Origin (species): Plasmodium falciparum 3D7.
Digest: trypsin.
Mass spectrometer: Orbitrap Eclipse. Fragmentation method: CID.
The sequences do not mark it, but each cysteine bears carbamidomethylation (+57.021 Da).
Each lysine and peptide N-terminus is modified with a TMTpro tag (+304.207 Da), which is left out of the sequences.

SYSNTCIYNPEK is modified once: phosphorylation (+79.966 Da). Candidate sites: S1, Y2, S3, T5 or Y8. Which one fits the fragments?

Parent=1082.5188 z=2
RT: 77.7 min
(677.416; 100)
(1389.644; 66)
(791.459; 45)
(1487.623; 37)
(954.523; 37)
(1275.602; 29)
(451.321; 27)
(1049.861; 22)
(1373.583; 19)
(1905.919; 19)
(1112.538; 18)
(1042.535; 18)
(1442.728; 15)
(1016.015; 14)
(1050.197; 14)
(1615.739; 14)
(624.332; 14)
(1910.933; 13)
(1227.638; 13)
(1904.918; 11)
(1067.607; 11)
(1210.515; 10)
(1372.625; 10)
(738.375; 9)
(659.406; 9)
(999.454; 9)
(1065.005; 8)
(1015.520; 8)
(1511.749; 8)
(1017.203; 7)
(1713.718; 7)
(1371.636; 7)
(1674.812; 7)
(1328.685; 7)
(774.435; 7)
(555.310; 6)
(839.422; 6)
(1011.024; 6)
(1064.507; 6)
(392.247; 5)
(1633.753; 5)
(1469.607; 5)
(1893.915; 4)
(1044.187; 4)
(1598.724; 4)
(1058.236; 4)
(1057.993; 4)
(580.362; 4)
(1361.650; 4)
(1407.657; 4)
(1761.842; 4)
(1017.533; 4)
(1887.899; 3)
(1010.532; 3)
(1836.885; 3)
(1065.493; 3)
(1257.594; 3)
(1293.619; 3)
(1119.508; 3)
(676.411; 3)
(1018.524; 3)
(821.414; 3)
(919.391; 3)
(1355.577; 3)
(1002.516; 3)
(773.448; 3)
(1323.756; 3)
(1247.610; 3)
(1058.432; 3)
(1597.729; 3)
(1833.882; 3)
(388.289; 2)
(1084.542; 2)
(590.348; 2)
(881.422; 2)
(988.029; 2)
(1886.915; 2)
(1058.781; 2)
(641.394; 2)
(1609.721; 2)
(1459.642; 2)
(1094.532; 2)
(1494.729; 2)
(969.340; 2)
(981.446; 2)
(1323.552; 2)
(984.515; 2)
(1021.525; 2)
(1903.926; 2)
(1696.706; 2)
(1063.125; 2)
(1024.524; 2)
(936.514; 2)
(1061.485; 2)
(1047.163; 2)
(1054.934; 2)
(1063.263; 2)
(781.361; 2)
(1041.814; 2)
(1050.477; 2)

Checked against b2 at 555.310 and y10 at 1609.721: S3 fits, no fit for Y2. Ion(s) b1 at 392.247, b2 at 555.310 and y10 at 1609.721: match for S3, no match for S1. The observation of y8 at 1328.685 and y9 at 1442.728 is consistent with S3 and inconsistent with T5. Assigned site S3: SYS[Phospho]NTCIYNPEK.

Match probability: 0.99
Ions assigned: 451.321 y1; 580.362 y2; 677.416 y3; 791.459 y4; 954.523 y5; 1067.607 y6; 1227.638 y7; 1328.685 y8; 1442.728 y9; 1609.721 y10; 392.247 b1; 555.310 b2; 1210.515 b7; 1373.583 b8; 1487.623 b9; 1713.718 b11; 659.406 y3-H2O; 773.448 y4-H2O; 774.435 y4-NH3; 936.514 y5-H2O; 1511.749 y10-H3PO4; 1674.812 y11-H3PO4; 624.332 b3-H3PO4; 738.375 b4-H3PO4; 839.422 b5-H3PO4; 919.391 b5-H2O; 999.454 b6-H3PO4; 1112.538 b7-H3PO4; 1275.602 b8-H3PO4; 1355.577 b8-H2O; 1389.644 b9-H3PO4; 1469.607 b9-H2O; 1615.739 b11-H3PO4; 1696.706 b11-NH3